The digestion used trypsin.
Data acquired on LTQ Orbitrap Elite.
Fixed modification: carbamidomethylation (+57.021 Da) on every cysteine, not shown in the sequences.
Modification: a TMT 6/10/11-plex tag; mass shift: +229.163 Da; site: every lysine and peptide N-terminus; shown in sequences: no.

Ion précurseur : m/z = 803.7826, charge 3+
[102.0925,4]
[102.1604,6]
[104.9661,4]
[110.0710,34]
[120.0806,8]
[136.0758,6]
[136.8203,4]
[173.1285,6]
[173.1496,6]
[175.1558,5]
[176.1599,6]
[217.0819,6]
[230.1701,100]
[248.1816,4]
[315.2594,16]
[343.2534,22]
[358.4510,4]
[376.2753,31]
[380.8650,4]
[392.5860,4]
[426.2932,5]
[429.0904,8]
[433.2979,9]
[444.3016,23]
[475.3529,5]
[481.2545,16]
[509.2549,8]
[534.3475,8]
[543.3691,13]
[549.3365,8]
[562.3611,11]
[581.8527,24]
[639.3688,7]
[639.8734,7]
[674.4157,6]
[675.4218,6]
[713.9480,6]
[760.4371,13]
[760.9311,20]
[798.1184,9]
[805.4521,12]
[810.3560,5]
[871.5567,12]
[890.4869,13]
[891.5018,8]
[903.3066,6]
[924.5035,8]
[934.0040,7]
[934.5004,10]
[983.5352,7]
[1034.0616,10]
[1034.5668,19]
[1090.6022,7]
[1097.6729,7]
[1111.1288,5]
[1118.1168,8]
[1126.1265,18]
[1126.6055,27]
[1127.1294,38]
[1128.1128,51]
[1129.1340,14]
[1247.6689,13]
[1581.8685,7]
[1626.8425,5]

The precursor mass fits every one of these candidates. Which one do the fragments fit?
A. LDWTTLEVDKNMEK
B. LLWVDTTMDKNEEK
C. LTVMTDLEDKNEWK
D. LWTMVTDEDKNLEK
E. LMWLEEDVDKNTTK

C
The number of matched b and y ions is 3 for A, 3 for B, 15 for C, 4 for D and 3 for E.

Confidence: secure, 99%
Fragment assignments: y1 = 376.28 | y2 = 562.36 | y4 = 805.45 | y5++ = 581.85 | y6++ = 639.37 | y8++ = 760.44 | y11++ = 934.00 | y12++ = 983.54 | y13++ = 1034.06 | b1 = 343.25 | b2 = 444.30 | b3 = 543.37 | b4 = 674.42 | b6 = 890.49 | b9 = 1247.67 | b12++ = 924.50 | b2-H2O = 426.29 | a1 = 315.26 | precursor-NH3+++ = 798.12 | intact tag = 230.17 | y6++ iso1 = 639.87 | y11++ iso1 = 934.50 | y13++ iso1 = 1034.57